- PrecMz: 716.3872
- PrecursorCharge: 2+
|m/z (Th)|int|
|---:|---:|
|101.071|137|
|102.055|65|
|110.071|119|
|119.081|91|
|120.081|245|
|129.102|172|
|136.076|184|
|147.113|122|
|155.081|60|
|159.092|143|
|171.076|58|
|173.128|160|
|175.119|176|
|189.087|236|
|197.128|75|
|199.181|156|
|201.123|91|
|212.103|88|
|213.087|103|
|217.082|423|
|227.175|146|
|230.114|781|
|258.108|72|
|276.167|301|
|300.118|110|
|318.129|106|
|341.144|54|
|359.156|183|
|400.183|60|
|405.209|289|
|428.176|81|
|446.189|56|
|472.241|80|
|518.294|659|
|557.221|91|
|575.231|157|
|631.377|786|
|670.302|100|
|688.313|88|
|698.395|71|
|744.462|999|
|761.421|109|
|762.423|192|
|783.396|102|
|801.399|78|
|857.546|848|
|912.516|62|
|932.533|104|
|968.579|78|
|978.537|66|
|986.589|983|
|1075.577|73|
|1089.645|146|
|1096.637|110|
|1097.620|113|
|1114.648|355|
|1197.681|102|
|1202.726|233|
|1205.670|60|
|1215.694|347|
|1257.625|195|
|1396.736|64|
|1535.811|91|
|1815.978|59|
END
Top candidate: SETQELLILETR
ID confidence: very high, 99%
Elemental formula: C61H106N16O23
Order not shown by the fragments: S1-E2
Identified fragments:
y(1): 175.119
y(2): 276.167
y(3): 405.209
y(4): 518.294
y(5): 631.377
y(6): 744.462
y(7): 857.546
y(8): 986.589
y(9): 1114.648
y(10): 1215.694
b(2): 217.082
b(3): 318.129
b(4): 446.189
b(5): 575.231
b(6): 688.313
b(7): 801.399
y(8)-H2O: 968.579
y(9)-H2O: 1096.637
y(9)-NH3: 1097.620
y(10)-H2O: 1197.681
b(3)-H2O: 300.118
b(4)-H2O: 428.176
b(5)-H2O: 557.221
b(6)-H2O: 670.302
b(7)-H2O: 783.396
a(2): 189.087
internal-LL-CO: 199.181
internal-TQ-H2O: 212.103
internal-LL: 227.175
internal-TQ: 230.114
internal-QE: 258.108
internal-ETQ-H2O: 341.144
internal-ETQ: 359.156
internal-TQEL: 472.241
imm(Q): 101.071
imm(E): 102.055

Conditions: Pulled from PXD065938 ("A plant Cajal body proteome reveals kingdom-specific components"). Organism of origin: Nicotiana benthamiana. The study isolates plant Cajal bodies from Nicotiana benthamiana leaves by fluorescence-activated nuclei and particle sorting of coilin-GFP-labelled particles and profiles them by label-free proteomics against nuclear input and negative-control samples. TurboID proximity labelling with Cajal body proteins as baits, against free TurboID, complements the isolated proteome. The deposited runs are search-engine peak list partitions, each pooling spectra from all samples of one experiment. Experimental condition: material: leaf nuclear fractions and isolated Cajal bodies; extract: fluorescence-activated sorted nuclei and particles, crosslink reversed; method: label-free, Orbitrap Exploris 480, top20 HCD; pooled peak list. Cleavage enzyme: trypsin. Fragment peaks have been charge-reduced to 1+ wherever their charge could be determined.